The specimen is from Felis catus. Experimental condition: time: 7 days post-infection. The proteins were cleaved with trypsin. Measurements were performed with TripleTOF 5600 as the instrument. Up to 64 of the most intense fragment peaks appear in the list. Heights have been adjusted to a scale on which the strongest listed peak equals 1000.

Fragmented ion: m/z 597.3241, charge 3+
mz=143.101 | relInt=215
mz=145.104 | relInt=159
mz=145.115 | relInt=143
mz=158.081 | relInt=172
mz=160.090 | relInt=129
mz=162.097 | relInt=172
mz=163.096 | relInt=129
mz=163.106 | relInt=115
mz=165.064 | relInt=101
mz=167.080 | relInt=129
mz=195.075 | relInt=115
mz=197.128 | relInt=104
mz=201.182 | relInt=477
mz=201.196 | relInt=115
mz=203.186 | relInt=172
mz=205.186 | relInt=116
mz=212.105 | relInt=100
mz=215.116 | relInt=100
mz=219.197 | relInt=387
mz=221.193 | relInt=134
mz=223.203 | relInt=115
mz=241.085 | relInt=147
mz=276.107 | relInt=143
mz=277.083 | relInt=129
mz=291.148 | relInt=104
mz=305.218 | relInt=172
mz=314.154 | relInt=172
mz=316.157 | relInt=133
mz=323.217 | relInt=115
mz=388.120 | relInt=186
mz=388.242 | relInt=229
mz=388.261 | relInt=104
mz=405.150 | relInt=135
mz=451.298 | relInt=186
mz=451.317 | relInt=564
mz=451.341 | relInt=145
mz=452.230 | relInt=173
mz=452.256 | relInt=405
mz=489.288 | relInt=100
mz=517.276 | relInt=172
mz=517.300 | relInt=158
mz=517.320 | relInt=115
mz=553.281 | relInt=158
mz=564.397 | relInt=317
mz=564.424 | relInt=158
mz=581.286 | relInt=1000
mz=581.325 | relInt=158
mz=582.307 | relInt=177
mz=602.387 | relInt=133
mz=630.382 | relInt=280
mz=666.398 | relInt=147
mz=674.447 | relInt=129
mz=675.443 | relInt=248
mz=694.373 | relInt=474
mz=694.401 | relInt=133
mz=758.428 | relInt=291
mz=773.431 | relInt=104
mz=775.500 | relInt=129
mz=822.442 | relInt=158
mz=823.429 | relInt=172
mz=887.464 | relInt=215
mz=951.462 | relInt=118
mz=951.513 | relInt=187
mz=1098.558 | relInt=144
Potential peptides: {"[+304.2054]-M[+15.9949]ELQEM[+15.9949]QLK[+304.2054]": "possible, 50%", "[+304.2054]-M[+15.9949]EIQEM[+15.9949]QLK[+304.2054]": "possible, 50%"}
Peaks accounted for (top candidate):
- 581.29: b2
- 451.32: y1
- 694.37: b3
- 452.26: b1
- 564.40: y2
- 758.43: b4-CH4SO
- 675.44: y3-NH3
- 951.51: y5-NH3
- 822.44: b4
- 674.45: y3-H2O
- 775.50: y4-CH4SO
- 951.46: b5